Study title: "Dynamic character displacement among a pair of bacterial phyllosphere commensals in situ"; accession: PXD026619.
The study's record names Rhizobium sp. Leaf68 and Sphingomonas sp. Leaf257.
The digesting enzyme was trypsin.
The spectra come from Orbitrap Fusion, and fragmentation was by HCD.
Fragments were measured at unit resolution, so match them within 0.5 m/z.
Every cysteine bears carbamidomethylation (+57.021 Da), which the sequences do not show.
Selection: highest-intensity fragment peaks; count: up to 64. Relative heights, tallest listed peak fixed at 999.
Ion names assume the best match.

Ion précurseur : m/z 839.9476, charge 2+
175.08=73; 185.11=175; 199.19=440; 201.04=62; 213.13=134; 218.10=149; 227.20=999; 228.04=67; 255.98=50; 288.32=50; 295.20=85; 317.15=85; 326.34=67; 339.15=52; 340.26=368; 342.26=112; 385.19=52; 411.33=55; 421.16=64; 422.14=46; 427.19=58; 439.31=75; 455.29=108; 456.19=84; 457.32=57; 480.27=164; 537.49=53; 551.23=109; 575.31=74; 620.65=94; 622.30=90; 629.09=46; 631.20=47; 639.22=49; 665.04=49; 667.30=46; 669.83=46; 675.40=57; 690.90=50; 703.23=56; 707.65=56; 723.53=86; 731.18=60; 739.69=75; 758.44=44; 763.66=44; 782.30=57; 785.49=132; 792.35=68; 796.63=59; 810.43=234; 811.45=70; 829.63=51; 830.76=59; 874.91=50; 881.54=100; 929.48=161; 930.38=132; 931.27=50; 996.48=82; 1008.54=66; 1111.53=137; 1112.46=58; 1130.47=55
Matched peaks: 218.10 [y2 +AK], 317.15 [y3 +V], 480.27 [y4 +Y], 551.23 [y5 +A], 622.30 [y6 +A], 723.53 [y7 +T], 810.43 [y8 +S], 881.54 [y9 +A], 996.48 [y10 +D], 1111.53 [y11 +D], 620.65 [y12^2 +E], 227.20 [b2 +IL], 340.26 [b3 +I], 439.31 [b4 +V], 201.04 [y2-17], 792.35 [y8-18], 199.19 [a2], 411.33 [a4], 811.45 [y8 M+1], 1112.46 [y11 M+1]
Proposed peptides:
#1 ILIVEDDASTAAYVAK	high
Mods: none; Formula: C75H123N17O26; Calculated monoisotopic mass: 1677.8825 Da; Precursor error: -1.1 ppm; Matched intensity: 54%; Measured neutral mass: 1677.881 Da; Order taken from the database: A15-K16